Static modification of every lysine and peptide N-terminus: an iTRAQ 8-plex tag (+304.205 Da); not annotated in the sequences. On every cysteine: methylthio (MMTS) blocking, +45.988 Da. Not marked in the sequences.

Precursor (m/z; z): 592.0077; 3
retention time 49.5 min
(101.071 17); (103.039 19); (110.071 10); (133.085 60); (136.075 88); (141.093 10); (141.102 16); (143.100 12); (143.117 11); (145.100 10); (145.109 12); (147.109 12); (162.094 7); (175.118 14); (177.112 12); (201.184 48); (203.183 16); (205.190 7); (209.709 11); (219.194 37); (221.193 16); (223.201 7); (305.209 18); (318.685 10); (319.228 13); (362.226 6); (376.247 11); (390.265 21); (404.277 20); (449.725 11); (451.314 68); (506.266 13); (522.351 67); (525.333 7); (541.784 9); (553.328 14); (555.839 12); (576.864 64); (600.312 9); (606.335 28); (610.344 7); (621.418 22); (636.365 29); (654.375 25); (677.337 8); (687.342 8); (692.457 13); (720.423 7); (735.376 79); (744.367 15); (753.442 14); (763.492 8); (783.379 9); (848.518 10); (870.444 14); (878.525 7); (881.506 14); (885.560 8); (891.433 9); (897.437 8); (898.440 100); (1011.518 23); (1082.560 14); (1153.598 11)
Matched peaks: 451.31 [y1 +K], 522.35 [y2 +A], 621.42 [y3 +V], 692.46 [y4 +A], 763.49 [y5 +A], 404.28 [b1 +V], 606.34 [b3 +SD], 735.38 [b4 +E], 898.44 [b5 +Y], 1011.52 [b6 +L], 1082.56 [b7 +A], 1153.60 [b8 +A], 870.44 [a5], 136.08 [immonium Y], 305.21 [intact tag]
Best match: VSDEYLAAVAK
P(correct): 99%
Modifications: only the fixed ones; Formula: C66[13C]14H132N18[15N]2O24; Intensity explained: 44%; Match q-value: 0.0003; Measured neutral mass: 1773.001 Da

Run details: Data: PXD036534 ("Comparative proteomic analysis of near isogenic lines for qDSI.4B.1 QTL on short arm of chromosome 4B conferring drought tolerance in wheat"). Origin (species): Triticum aestivum. Experimental condition: strain: near-isogenic line pair qDSI.4B.1-8; material: flag leaf; time: 7 days after anthesis; fraction: 8. The digestion used trypsin. MS instrument: Q Exactive HF.